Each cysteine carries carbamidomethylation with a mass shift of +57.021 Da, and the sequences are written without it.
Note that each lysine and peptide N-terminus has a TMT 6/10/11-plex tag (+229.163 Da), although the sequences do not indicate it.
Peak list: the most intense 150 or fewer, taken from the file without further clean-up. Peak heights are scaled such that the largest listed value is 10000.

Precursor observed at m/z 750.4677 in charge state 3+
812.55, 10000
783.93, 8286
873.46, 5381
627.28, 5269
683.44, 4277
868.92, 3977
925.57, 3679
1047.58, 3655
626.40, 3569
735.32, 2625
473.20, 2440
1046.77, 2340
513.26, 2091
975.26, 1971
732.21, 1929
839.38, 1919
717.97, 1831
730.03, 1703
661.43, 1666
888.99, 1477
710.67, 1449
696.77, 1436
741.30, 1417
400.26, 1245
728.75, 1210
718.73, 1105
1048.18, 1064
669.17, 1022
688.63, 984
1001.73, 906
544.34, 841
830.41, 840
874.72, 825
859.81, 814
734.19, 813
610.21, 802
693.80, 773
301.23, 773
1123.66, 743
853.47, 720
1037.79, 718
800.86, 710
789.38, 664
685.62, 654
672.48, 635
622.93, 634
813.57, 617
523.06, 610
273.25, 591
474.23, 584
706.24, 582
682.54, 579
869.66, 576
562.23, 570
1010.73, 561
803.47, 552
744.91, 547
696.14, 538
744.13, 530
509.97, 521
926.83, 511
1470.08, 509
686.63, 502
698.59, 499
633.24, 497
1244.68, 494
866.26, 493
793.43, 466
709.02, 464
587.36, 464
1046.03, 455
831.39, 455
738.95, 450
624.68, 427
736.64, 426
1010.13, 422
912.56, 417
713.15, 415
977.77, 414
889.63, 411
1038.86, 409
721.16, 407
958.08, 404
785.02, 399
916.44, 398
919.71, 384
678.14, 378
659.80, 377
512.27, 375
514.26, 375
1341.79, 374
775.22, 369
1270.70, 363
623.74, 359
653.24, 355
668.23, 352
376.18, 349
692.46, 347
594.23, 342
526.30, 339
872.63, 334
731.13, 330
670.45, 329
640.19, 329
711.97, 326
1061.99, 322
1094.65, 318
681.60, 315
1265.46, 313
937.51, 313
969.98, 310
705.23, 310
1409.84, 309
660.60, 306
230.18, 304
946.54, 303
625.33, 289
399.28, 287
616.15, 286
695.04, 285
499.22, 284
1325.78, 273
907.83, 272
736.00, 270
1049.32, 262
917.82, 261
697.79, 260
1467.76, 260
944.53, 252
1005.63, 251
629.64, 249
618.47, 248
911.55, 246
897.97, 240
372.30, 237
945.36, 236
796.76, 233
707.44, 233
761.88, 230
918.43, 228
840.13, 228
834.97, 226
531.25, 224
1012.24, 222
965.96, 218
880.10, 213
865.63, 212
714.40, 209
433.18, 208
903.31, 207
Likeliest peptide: AVLLGPPGAGKGTQAPK (confidence 0.99)
Elemental formula: C94[13C]12H180N23[15N]3O26; Monoisotopic mass: 2248.3876 Da; Mass error: -2.8 ppm; Explained intensity: 41%; Bonds covered: 12 of 16; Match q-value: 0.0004; Organism: Rattus norvegicus; Observed mass: 2248.381 Da; Order taken from the database: P7-A9, G10-K11, G12-T13
Peak assignments:
301.23: b1
376.18: y1
400.26: b2
473.20: y2
474.23: y2 M+1
513.26: b3
514.26: b3 M+1
544.34: y3
626.40: b4
672.48: y4
683.44: b5
710.67: b11²⁺
730.03: b12-H2O²⁺
735.32: y11²⁺
783.93: y12²⁺
812.55: y13²⁺
830.41: y6
831.39: y6 M+1
868.92: y14²⁺
888.99: b15²⁺
925.57: y15²⁺
975.26: y16²⁺
1005.63: b9
1244.68: y8

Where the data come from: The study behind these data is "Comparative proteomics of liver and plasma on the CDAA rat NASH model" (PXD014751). The sample is from Rattus norvegicus. Conditions of this sample: strain: Han Wistar (RjHan:WI); time: 12 weeks on diet; diet: CDAA and CSAA animals mixed in one TMT plex. The proteins underwent trypsin digestion. Instrument: Orbitrap Fusion Lumos (fragmentation by CID). Fragments were measured at unit resolution, so match them within 0.5 m/z.